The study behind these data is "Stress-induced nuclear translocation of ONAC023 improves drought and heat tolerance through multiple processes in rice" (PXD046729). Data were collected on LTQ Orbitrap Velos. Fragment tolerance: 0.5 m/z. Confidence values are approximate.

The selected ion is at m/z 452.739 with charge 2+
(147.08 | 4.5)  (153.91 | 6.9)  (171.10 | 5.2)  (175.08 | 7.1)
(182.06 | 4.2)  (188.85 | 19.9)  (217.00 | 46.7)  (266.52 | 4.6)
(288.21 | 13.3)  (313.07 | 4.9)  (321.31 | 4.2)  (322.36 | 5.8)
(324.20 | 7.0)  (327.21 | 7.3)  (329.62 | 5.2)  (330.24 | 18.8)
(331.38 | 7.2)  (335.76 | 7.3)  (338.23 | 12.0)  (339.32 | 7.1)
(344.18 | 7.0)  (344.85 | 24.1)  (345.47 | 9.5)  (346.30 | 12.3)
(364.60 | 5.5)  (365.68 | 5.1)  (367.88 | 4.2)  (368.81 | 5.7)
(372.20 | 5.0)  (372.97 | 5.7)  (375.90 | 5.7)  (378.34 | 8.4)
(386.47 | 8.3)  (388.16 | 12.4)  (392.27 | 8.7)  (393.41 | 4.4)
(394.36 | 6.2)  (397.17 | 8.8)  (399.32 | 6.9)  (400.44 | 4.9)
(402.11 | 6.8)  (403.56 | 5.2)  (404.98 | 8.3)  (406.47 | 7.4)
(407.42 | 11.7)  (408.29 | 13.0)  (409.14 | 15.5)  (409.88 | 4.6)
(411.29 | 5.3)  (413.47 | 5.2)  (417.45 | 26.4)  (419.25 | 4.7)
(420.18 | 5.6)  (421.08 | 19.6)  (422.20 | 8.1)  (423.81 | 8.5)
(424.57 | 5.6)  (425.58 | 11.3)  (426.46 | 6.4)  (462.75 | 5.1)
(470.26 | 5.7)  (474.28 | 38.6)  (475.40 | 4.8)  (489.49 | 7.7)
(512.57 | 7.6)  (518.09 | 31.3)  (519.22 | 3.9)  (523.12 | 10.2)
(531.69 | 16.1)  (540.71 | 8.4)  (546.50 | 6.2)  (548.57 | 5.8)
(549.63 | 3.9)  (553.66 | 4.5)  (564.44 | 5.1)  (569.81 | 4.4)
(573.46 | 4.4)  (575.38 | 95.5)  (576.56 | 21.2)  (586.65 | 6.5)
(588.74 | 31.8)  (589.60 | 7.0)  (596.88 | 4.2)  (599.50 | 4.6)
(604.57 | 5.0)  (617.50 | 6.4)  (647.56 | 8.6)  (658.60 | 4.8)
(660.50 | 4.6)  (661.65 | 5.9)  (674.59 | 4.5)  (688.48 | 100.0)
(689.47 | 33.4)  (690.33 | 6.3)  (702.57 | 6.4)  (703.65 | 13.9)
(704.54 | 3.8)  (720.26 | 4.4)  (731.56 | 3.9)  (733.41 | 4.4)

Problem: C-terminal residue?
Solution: Lysine, written K.

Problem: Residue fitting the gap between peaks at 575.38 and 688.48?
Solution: The spacing of 113.10 matches leucine or isoleucine (L/I), whose residue mass is 113.08.

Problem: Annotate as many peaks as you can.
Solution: y_4 474.28, y_5 575.38, y_5(2+) 288.21, y_6 688.48, y_6(2+) 344.85, b_2 217.00, b_3 330.24, y_3-H2O 399.32, b_5-H2O 470.26, y_4 iso1 475.40, y_5 iso1 576.56, y_6 iso1 689.47

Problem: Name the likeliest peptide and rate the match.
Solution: SELTGDIK[+42.0106] (prob. 0.99)